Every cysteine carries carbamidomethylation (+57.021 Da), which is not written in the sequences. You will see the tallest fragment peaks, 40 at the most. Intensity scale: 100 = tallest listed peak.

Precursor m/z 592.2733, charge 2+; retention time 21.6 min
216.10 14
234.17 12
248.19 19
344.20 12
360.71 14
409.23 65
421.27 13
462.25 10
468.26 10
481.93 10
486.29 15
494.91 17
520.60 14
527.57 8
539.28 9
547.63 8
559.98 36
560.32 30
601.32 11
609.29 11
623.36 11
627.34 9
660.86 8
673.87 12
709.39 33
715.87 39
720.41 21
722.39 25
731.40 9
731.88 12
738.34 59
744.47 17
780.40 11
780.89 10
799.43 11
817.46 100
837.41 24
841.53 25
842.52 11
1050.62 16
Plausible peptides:
1) WNQDTMEQK(+4.03) | 0.35
Precursor neutral mass: 1182.532 Da
Interpreted peaks:
m/z 539.28: y4
m/z 738.34: y6-NH3

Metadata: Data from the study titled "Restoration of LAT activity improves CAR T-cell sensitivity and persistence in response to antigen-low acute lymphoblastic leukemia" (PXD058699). The sample under study is from Homo sapiens. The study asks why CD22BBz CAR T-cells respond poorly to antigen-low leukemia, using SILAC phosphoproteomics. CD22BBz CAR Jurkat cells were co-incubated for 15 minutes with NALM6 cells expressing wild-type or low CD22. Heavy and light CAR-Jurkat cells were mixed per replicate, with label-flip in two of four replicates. Conditions of this sample: strain: Jurkat (CD22BBz CAR clone) co-incubated with NALM6; material: cells; time: 15 min co-incubation; extract: phosphopeptides (TiO2 and Fe-NTA enrichment); fraction: high pH fraction 6. Proteolysis: trypsin. Mass spectrometer: Q Exactive HF-X. Fragmentation method: HCD.